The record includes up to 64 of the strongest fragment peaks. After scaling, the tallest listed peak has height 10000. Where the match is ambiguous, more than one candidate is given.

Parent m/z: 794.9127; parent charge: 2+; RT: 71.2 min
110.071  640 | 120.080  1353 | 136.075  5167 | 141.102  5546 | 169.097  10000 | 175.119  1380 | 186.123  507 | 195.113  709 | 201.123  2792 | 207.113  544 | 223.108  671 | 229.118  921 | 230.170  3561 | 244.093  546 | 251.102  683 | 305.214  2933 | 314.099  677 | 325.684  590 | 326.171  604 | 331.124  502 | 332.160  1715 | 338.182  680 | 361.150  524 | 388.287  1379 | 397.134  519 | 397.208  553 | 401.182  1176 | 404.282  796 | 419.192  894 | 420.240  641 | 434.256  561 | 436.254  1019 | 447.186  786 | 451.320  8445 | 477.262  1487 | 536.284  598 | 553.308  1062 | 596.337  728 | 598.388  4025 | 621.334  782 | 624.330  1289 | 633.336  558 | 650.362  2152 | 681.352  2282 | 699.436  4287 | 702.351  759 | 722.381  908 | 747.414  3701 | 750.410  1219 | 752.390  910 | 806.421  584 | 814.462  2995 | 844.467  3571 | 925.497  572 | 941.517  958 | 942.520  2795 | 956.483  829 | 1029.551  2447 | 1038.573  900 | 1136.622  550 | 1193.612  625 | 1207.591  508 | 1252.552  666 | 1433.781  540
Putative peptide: DIPAYSQDTFK[TMTpro]
Certainty: 0.99
Alternative assignments: none found
Formula: C66[13C]7H110N14[15N]2O23; Calculated monoisotopic mass: 1587.8105 Da; Error: +0.2 ppm; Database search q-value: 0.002; Source protein: Dolichyl-diphosphooligosaccharide--protein glycosyltransferase subunit 1 (Rpn1, Q91YQ5); Organism: Mus musculus; Observed mass: 1587.811 Da; Residues the ladder does not order: D1-I2
Peak labels: 120.080 = F immonium, 136.075 = Y immonium, 201.123 = a2, 229.118 = b2, 305.214 = tag ion, 326.171 = b3, 331.124 = int(SQD), 332.160 = int(PAY), 397.208 = b4, 419.192 = int(PAYS), 451.320 = y1, 598.388 = y2, 699.436 = y3, 814.462 = y4, 925.497 = y5-NH3, 942.520 = y5, 1029.551 = y6

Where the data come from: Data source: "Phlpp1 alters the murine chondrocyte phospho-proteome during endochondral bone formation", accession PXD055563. The sample comes from Mus musculus. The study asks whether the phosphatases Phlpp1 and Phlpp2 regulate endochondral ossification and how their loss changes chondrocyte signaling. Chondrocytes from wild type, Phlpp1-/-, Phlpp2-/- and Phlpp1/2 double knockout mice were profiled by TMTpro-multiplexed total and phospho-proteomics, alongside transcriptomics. Digest: trypsin. These spectra were measured on Orbitrap Fusion Lumos.